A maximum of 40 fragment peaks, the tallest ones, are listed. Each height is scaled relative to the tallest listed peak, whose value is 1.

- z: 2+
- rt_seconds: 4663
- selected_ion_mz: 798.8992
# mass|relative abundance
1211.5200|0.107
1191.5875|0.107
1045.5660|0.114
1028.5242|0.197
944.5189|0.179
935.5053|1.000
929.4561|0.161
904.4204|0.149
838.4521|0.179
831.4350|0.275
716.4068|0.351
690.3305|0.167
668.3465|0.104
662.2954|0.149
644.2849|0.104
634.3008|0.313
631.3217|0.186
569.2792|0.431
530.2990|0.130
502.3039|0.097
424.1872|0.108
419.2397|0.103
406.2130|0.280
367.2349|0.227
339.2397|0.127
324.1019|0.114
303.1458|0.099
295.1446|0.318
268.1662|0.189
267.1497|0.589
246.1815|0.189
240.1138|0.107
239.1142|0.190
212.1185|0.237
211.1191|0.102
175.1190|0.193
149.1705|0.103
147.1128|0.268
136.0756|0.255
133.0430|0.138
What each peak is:
147.1128,y1 +K
246.1815,y2 +V
406.2130,y3 +C[+57.0215]
569.2792,y4 +Y
668.3465,y5 +V
838.4521,y7 +GL
935.5053,y8 +P
295.1446,b2 +FF
424.1872,b3 +E
662.2954,b5 +TH
929.4561,b8 +PGL
1028.5242,b9 +V
1191.5875,b10 +Y
644.2849,b5-H2O
267.1497,a2
634.3008,a5
211.1191,internal-TH-CO
239.1142,internal-TH
268.1662,internal-PGL
324.1019,internal-YC[+57.0215]
367.2349,internal-PGLV
530.2990,internal-PGLVY
690.3305,internal-PGLVYC[+57.0215]
133.0430,immonium C(cam)
136.0756,immonium Y
Candidate: FFETHPGLVYC[+57.0215]VK, probability 0.99
Modifications: carbamidomethylation on C11 | Formula: C76H109N17O19S | Monoisotopic mass: 1595.7806 Da | Intensity explained: 71% | Bond coverage: 9 of 12 | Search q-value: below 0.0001 | Species: Fusobacterium nucleatum

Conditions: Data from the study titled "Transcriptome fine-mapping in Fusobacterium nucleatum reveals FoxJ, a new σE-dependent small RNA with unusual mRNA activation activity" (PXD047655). The sample derives from Fusobacterium nucleatum subsp. nucleatum ATCC 23726. Sample conditions: strain: ATCC 23726; material: cells; genome: NZ_CP028109.1. Digestion was done with trypsin. Mass spectrometer: Orbitrap Fusion. Fragmentation method: HCD.